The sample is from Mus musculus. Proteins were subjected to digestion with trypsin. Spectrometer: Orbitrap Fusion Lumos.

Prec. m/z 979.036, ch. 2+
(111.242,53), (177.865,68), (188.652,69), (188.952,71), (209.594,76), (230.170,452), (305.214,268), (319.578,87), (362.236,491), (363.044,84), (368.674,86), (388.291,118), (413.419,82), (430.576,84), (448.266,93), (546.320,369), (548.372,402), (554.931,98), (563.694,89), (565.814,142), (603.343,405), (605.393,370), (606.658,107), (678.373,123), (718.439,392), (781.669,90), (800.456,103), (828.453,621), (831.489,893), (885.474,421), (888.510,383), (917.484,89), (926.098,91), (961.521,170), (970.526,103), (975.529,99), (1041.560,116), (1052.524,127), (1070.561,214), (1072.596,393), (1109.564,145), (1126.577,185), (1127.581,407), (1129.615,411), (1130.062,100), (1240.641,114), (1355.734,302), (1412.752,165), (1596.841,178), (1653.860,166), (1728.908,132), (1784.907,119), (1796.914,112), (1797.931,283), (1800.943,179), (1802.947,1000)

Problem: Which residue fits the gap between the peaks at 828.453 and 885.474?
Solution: The interval measures 57.021 and matches glycine (G), residue mass 57.021.

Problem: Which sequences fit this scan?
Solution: [TMTpro]-GPSGPQGPSGP[Oxidation]P[Oxidation]GPK[TMTpro] (90%)

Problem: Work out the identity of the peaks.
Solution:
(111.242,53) unassigned, (177.865,68) unassigned, (188.652,69) unassigned, (188.952,71) unassigned, (209.594,76) unassigned, (230.170,452) unassigned, (305.214,268) intact tag, (319.578,87) unassigned, (362.236,491) b1, (363.044,84) unassigned, (368.674,86) unassigned, (388.291,118) unassigned, (413.419,82) unassigned, (430.576,84) unassigned, (448.266,93) unassigned, (546.320,369) b3, (548.372,402) y2, (554.931,98) unassigned, (563.694,89) unassigned, (565.814,142) unassigned, (603.343,405) b4, (605.393,370) y3, (606.658,107) unassigned, (678.373,123) unassigned, (718.439,392) y4, (781.669,90) unassigned, (800.456,103) a6, (828.453,621) b6, (831.489,893) y5, (885.474,421) b7, (888.510,383) y6, (917.484,89) unassigned, (926.098,91) unassigned, (961.521,170) unassigned, (970.526,103) p-NH3++, (975.529,99) unassigned, (1041.560,116) unassigned, (1052.524,127) b9-NH3, (1070.561,214) unassigned, (1072.596,393) y8, (1109.564,145) unassigned, (1126.577,185) b10, (1127.581,407) unassigned, (1129.615,411) y9, (1130.062,100) unassigned, (1240.641,114) y10-NH3, (1355.734,302) unassigned, (1412.752,165) unassigned, (1596.841,178) unassigned, (1653.860,166) unassigned, (1728.908,132) unassigned, (1784.907,119) unassigned, (1796.914,112) unassigned, (1797.931,283) unassigned, (1800.943,179) unassigned, (1802.947,1000) unassigned